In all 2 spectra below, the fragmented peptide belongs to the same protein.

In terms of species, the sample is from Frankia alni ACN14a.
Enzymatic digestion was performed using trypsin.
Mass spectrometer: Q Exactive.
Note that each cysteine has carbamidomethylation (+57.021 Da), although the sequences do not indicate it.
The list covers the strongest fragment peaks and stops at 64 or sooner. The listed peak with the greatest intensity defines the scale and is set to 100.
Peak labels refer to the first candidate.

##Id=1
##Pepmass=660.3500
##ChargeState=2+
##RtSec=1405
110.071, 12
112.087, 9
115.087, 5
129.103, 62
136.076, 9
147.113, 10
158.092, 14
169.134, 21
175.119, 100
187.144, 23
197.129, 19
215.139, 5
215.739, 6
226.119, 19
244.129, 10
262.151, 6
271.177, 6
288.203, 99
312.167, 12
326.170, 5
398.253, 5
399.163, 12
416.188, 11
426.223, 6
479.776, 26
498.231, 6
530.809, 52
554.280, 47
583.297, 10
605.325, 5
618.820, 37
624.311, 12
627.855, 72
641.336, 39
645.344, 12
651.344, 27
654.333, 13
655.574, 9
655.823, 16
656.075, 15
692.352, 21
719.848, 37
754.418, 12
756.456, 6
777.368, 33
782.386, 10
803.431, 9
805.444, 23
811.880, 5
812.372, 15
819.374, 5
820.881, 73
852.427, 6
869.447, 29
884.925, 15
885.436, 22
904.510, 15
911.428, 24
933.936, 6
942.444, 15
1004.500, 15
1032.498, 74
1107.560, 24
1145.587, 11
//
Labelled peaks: 112.087 is imm R-NH3; 158.092 is y1-NH3; 175.119 is y1; 271.177 is y2-NH3; 288.203 is y2; 399.163 is b4-NH3; 416.188 is b4; 498.231 is b5-NH3; 530.809 is y9++; 605.325 is y5; 651.344 is parent-H2O++; 692.352 is y6; 805.444 is y7; 885.436 is b9-H2O; 904.510 is y8; 1004.500 is a10; 1032.498 is b10; 1145.587 is b11
Ranking:
* SGDRVLSSTEIR [99%]
Further peaks fit a co-eluting peptide: TIPVEQAAEAHR (2+, m/z 661.35): 215.139 is b2; 583.297 is y5; 654.333 is y6; 782.386 is y7; 911.428 is y8; 1107.560 is y10

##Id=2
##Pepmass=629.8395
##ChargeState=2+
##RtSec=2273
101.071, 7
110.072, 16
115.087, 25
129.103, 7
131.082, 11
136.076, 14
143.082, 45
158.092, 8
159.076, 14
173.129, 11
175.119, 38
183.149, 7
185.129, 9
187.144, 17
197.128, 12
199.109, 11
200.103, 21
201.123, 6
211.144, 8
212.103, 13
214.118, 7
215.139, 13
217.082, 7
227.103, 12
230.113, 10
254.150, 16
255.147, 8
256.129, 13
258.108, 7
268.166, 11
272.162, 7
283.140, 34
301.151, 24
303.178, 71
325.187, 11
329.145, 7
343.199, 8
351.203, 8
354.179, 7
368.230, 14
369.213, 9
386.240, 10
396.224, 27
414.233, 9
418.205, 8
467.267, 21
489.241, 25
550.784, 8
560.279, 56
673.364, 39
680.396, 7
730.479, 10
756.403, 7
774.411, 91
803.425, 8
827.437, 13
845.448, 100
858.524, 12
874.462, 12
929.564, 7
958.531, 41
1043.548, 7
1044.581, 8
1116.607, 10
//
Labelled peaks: 115.087 is a2; 131.082 is int(GT-CO); 143.082 is b2; 158.092 is y1-NH3; 159.076 is int(GT); 175.119 is y1; 185.129 is int(LA); 187.144 is int(TL-CO); 197.128 is int(TL-H2O); 200.103 is b3; 212.103 is int(AGT-H2O); 215.139 is int(TL); 230.113 is int(AGT); 254.150 is int(GTL-H2O); 258.108 is int(AAD); 272.162 is int(GTL); 283.140 is b4-H2O; 301.151 is b4; 303.178 is y3; 343.199 is int(AGTL); 386.240 is a5; 396.224 is b5-H2O; 414.233 is b5; 418.205 is y4; 467.267 is b6-H2O; 489.241 is y5; 560.279 is y6; 673.364 is y7; 756.403 is y8-H2O; 774.411 is y8; 827.437 is y9-H2O; 845.448 is y9; 958.531 is y10; 1116.607 is y12
Ranking:
* AAGTLATLAADGAR [99%]

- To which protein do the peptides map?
  Riboflavin biosynthesis protein (ribF, Q0RDS9).

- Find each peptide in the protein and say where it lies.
  AAGTLATLAADGAR (132-145), SGDRVLSSTEIR (158-169).

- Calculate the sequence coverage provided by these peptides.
  26 of 309 amino acid residues (8%).